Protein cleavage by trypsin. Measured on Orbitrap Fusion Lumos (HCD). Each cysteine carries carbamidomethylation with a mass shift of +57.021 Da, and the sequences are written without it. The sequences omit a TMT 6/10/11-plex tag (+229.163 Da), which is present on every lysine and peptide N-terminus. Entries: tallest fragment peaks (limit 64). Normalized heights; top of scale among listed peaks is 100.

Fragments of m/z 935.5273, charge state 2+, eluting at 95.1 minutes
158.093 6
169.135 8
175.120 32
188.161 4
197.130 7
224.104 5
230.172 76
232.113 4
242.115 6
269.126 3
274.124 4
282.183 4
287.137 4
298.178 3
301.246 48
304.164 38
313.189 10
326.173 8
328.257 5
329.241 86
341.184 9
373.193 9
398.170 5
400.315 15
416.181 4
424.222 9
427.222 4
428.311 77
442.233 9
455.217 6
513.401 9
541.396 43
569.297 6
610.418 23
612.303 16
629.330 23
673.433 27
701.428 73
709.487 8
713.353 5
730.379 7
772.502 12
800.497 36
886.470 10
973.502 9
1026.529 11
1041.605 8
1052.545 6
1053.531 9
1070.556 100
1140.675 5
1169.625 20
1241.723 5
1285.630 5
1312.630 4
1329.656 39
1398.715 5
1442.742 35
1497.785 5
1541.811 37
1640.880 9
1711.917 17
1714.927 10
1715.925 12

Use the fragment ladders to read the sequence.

The 2+ precursor ion, m/z 935.5273, has neutral mass 1869.040 Da.

Start at 19.018 (water plus a proton) and follow the y series from the C-terminus:
y1 175.120: +156.102 = R
y2 304.164: +129.044 = E
y? 629.330: +325.166 = a gap, not read here
y? 730.379: +101.049 = T
y? 886.470: +156.091 = a gap (could be R, or G + V, in either order)
y? 973.502: +87.032 = S
y? 1070.556: +97.054 = P
y? 1169.625: +99.069 = V
y? 1329.656: +160.031 = C(+57.02)
y? 1442.742: +113.086 = L/I
y? 1541.811: +99.069 = V
Gap between the last y ion and the whole peptide (MH+): 328.24 = V with the terminal +229.16

b ladder, starting at 1.007 for a proton, read from the N-terminus:
b1 329.241: +328.234 = V with the terminal +229.16
b2 428.311: +99.070 = V
b3 541.396: +113.085 = L/I
b4 701.428: +160.032 = C(+57.02)
b5 800.497: +99.069 = V
b? 1041.605: +241.108 = a gap, not read here
b? 1140.675: +99.070 = V
b? 1241.723: +101.048 = T

Between the cleavages of b 1041.605 and y 886.470, by the precursor mass: 57.02 = G

Sequence with mass gaps: VVLCVPSGVT<gap 325.166>ER. L = Leu or Ile.

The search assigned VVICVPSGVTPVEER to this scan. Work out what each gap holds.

PVE weighs 325.164, for the gap of 325.166.
The peptide's calculated mass is 1869.023 Da.

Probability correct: 0.99
Interpreted peaks: {"158.09": "y1-NH3", "169.14": "VP-CO internal", "175.12": "y1", "197.13": "VP internal", "224.10": "PSG-H2O internal", "230.17": "intact tag", "242.12": "PSG internal", "274.12": "IC internal", "287.14": "y2-NH3", "298.18": "VTP internal", "301.25": "a1", "304.16": "y2", "326.17": "PVE internal", "329.24": "b1", "341.18": "VPSG internal", "373.19": "VIC internal", "400.32": "a2", "416.18": "y3-NH3", "427.22": "TPVE internal", "428.31": "b2", "442.23": "PSGVT internal", "455.22": "PVEE internal", "513.40": "a3", "541.40": "b3", "612.30": "y5-NH3", "629.33": "y5", "673.43": "a4", "701.43": "b4", "713.35": "y6-NH3", "730.38": "y6", "772.50": "a5", "800.50": "b5", "886.47": "y8", "973.50": "y9", "1041.61": "b8", "1052.55": "y10-H2O", "1053.53": "y10-NH3", "1070.56": "y10", "1140.68": "b9", "1169.63": "y11", "1241.72": "b10", "1312.63": "y12-NH3", "1329.66": "y12", "1442.74": "y13", "1541.81": "y14"}